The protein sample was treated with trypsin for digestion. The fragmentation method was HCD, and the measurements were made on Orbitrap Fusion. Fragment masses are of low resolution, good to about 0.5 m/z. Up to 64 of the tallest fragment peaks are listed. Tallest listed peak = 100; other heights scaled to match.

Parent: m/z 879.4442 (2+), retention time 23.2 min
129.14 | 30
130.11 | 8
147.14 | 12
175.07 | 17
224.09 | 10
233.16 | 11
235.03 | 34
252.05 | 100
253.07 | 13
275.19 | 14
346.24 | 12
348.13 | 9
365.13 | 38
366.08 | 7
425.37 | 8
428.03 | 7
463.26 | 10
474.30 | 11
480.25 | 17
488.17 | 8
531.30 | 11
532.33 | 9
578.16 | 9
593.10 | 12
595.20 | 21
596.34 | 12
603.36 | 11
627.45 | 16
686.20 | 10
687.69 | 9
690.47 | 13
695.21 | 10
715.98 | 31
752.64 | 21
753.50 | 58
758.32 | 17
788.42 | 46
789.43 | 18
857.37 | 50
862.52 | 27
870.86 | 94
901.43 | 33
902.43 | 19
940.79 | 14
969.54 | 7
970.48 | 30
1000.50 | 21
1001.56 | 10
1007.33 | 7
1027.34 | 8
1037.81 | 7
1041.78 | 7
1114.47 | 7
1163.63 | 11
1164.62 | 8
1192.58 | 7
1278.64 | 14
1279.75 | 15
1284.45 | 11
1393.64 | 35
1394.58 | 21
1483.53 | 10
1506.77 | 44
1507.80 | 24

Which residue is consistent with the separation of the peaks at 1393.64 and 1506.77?
gap=113.13; residue=leucine or isoleucine (L/I); residue mass=113.08

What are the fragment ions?
147.14	y1+ +K
275.19	y2+ +K
346.24	y3+ +A
474.30	y4+ +Q
603.36	y5+ +E
788.42	y7+ +GQ
901.43	y8+ +I
1000.50	y9+ +V
1163.63	y10+ +Y
1278.64	y11+ +D
1393.64	y12+ +D
1506.77	y13+ +L
252.05	b2+ +NH
365.13	b3+ +L
480.25	b4+ +D
595.20	b5+ +D
758.32	b6+ +Y
857.37	b7+ +V
970.48	b8+ +I
1027.34	b9+ +G
1284.45	b11+ +QE
1483.53	b13+ +QA
129.14	y1-H2O+
235.03	b2-NH3+
348.13	b3-NH3+
463.26	b4-NH3+
578.16	b5-NH3+
224.09	a2+
366.08	b3+ M+1
789.43	y7+ M+1
902.43	y8+ M+1
1001.56	y9+ M+1
1164.62	y10+ M+1
1507.80	y13+ M+1

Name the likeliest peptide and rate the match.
{"NHLDDYVIGQEQAKK": 0.99}

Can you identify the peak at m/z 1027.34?
m/z 1027.34 is b9+: the first 9 residues (NHLDDYVIG), charge 1+.

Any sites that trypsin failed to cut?
Cleavage did not occur after K14; the total is 1.

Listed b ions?
b2, b3, b4, b5, b6, b7, b8, b9, b11 and b13.

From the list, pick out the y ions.
y1, y2, y3, y4, y5, y7, y8, y9, y10, y11, y12 and y13.